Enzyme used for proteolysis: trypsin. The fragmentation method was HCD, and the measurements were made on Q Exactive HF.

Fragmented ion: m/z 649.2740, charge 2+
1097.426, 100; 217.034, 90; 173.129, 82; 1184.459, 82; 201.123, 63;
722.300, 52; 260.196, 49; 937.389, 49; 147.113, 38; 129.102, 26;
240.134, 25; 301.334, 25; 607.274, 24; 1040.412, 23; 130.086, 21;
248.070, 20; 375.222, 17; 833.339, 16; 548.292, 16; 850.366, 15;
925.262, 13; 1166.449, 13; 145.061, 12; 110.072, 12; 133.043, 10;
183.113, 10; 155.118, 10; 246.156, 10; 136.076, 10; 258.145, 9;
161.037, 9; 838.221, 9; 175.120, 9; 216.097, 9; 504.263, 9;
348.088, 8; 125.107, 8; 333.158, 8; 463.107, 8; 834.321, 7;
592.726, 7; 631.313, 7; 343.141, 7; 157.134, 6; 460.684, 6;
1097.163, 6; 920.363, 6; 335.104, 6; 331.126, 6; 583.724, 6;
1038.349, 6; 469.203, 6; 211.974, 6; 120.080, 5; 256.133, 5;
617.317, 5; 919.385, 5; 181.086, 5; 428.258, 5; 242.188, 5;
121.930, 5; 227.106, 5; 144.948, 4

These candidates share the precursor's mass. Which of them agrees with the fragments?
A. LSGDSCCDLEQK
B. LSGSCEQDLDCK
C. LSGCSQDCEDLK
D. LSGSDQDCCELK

Chosen: C (LSGCSQDCEDLK). The matched b and y ions number 7 for A, 8 for B, 16 for C and 9 for D.

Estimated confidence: 99%
Annotated peaks:
129.102 y1-H2O
130.086 y1-NH3
133.043 int GC-CO
145.061 int SG
147.113 y1
161.037 int GC
173.129 a2
183.113 b2-H2O
201.123 b2
216.097 int SQ
240.134 b3-H2O
242.188 y2-H2O
248.070 int SGC
258.145 b3
260.196 y2
331.126 int SQD
335.104 int SGCS
343.141 b4-H2O
348.088 int DCE
375.222 y3
460.684 y8-NH3 2+
469.203 y8 2+
504.263 y4
583.724 y11-H2O 2+
592.726 y11 2+
607.274 y5
722.300 y6
833.339 y7-NH3
850.366 y7
919.385 y8-H2O
920.363 y8-NH3
937.389 y8
1038.349 b10
1040.412 y9
1097.426 y10
1166.449 y11-H2O
1184.459 y11